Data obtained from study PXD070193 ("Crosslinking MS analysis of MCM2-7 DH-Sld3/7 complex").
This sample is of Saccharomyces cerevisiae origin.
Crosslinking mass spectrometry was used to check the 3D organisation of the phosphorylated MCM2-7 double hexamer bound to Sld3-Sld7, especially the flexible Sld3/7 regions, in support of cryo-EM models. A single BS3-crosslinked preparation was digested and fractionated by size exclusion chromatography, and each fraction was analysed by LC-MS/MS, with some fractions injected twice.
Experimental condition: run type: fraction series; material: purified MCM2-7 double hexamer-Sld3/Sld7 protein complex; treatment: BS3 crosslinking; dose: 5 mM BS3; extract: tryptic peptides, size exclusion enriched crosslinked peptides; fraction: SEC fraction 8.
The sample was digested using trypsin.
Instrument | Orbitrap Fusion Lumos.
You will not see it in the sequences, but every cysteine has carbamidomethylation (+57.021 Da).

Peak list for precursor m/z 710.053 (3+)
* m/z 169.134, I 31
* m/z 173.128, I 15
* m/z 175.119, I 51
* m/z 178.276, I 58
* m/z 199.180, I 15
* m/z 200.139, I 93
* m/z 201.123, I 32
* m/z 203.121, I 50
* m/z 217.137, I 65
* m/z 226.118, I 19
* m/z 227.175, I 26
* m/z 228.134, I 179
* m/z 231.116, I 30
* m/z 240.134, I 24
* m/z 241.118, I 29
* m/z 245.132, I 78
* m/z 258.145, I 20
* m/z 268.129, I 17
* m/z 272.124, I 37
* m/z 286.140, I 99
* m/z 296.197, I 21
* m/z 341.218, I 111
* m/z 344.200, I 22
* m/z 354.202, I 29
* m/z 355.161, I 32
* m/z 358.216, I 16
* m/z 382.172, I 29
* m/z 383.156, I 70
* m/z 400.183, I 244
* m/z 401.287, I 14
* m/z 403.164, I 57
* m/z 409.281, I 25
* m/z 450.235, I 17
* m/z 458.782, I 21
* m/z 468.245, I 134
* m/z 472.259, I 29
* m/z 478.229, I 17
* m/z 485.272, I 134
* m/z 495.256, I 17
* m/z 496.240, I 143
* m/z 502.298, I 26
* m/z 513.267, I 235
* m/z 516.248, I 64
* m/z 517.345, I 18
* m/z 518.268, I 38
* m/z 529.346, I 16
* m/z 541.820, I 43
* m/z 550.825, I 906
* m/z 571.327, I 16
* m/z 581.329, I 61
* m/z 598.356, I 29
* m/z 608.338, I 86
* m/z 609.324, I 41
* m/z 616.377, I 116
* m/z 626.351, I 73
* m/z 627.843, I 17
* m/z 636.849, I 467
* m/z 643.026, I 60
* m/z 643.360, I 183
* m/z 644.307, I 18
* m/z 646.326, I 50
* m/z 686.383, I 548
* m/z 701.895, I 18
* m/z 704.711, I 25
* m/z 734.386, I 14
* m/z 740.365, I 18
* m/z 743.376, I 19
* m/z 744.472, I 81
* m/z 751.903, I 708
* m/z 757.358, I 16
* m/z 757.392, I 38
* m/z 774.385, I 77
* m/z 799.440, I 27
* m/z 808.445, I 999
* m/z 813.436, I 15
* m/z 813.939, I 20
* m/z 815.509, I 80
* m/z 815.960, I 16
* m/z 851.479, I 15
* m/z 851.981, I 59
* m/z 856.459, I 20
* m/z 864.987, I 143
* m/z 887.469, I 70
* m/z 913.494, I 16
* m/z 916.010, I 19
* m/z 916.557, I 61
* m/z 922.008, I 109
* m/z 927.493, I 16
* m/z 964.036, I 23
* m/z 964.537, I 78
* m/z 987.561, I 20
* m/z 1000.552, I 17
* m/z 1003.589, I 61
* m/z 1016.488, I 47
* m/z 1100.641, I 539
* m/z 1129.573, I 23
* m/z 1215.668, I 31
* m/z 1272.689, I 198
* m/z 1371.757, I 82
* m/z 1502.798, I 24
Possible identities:
- GDINILMVGDPSTAKSQLLR (0.99)
Mods: none; Elemental formula: C91H158N26O30S; Calculated mass: 2127.1358 Da; Intensity explained: 82%; Organism: Saccharomyces cerevisiae; Order not fixed by the main ion series: G1-I3
Peaks accounted for: y1 (175.119), y3 (401.287), y4 (529.346), y5 (616.377), y6 (744.472), y7 (815.509), y8 (916.557), y8++ (458.782), y9 (1003.589), y9++ (502.298), y10 (1100.641), y10++ (550.825), y11 (1215.668), y11++ (608.338), y12 (1272.689), y12++ (636.849), y13 (1371.757), y13++ (686.383), y14 (1502.798), y14++ (751.903), y15++ (808.445), y16++ (864.987), y17++ (922.008), b3 (286.140), b4 (400.183), b5 (513.267), b6 (626.351), b7 (757.392), b8 (856.459), y10-H2O++ (541.820), y12-H2O++ (627.843), y15-H2O++ (799.440), b3-H2O (268.129), b4-H2O (382.172), b4-NH3 (383.156), b5-H2O (495.256), b5-NH3 (496.240), b6-NH3 (609.324), b7-NH3 (740.365), a3 (258.145), a5 (485.272), a6 (598.356), internal IL-CO (199.180), internal AK (200.139), internal MV-CO (203.121), internal LM-CO (217.137), internal IL (227.175), internal IN (228.134), internal MV (231.116), internal LM (245.132), internal VGD (272.124), internal INI (341.218), internal LMV (344.200), internal ILM (358.216), internal MVGD (403.164), internal NILM (472.259)